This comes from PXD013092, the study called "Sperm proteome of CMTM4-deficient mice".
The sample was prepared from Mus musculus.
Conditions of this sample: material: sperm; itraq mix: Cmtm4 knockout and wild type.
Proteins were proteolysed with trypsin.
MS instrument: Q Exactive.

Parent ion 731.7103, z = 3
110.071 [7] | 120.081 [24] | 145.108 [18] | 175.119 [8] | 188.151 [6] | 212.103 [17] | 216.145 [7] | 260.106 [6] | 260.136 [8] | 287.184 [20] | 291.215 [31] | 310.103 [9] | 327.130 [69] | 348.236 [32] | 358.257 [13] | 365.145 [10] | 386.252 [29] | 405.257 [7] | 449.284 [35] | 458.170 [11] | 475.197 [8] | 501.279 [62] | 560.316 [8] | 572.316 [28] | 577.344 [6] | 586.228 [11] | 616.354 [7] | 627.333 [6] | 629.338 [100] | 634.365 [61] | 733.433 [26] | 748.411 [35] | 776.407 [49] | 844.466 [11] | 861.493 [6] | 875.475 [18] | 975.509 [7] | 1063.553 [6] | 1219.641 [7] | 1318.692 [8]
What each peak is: 120.08 [imm(F)]; 145.11 [tag ion]; 188.15 [a1+]; 212.10 [int. PN]; 216.15 [b1+]; 260.11 [int. MQ]; 287.18 [b2+]; 291.22 [y1+]; 327.13 [int. PND]; 348.24 [y2+]; 358.26 [a3+]; 386.25 [b3+]; 449.28 [y3+]; 458.17 [int. PNDM]; 501.28 [b4+]; 560.32 [y4-NH3+]; 572.32 [b5+]; 577.34 [y4+]; 586.23 [int. PNDMQ]; 616.35 [y5-H2O+]; 629.34 [b6+]; 634.37 [y5+]; 733.43 [y6+]; 748.41 [a7+]; 776.41 [b7+]; 844.47 [y7-NH3+]; 861.49 [y7+]; 875.48 [b8+]; 975.51 [y8-NH3+]
Peptide call: [iTRAQ4plex]-AAVDAGFVPNDMQVGQTGK[iTRAQ4plex]
How sure: very strong
Competing matches: nothing close
Molecular formula: C89[13C]6H153N25[15N]2O30S
Calculated monoisotopic mass: 2192.1139 Da
Precursor error: -2.2 ppm
Bond coverage: 15 of 18
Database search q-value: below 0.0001
Species: Mus musculus
Order not fixed by the main ion series: P9-M12